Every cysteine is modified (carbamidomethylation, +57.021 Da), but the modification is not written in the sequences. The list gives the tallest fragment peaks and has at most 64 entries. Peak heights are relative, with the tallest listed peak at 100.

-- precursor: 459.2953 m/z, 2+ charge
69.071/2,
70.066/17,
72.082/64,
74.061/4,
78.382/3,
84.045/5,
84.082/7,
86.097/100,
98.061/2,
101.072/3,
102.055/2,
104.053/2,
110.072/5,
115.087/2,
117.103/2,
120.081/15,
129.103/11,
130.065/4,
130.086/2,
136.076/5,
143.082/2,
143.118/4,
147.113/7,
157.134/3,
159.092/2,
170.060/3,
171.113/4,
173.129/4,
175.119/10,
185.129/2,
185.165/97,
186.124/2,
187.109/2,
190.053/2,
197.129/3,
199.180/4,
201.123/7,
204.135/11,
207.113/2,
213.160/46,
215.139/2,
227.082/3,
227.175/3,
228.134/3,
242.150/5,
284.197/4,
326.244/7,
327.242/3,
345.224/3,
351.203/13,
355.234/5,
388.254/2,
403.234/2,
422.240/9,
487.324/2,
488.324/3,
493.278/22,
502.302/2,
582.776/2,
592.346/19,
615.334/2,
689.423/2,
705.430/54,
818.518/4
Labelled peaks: 147.113 y_1 | 204.135 y_2 | 351.203 y_3 | 422.240 y_4 | 493.278 y_5 | 592.346 y_6 | 705.430 y_7 | 818.518 y_8 | 213.160 b_2 | 326.244 b_3 | 129.103 y_1-H2O | 130.086 y_1-NH3 | 186.124 y_2-H2O | 187.109 y_2-NH3 | 185.165 a_2 | 115.087 internal-AA-CO | 143.082 internal-AA | 143.118 internal-VA-CO | 171.113 internal-VA | 199.180 internal-IL-CO | 227.175 internal-IL | 242.150 internal-VAA | 284.197 internal-LVA | 355.234 internal-LVAA | 72.082 V immonium | 84.082 K-NH3 immonium | 86.097 L/I immonium | 120.081 F immonium
Top hit: VILVAAFGK
How sure: 0.99
Other contenders: none close
PTMs: none | Elemental formula: C45H76N10O10 | Explained intensity: 81% | Cleavages seen: 8 of 8 | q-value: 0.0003 | Measured neutral mass: 916.576 Da

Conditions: Sample details: organism: Synechococcus; treatment: cyanophage infection. The peptides come from proteins digested with trypsin. Which instrument and fragmentation? Q Exactive and HCD.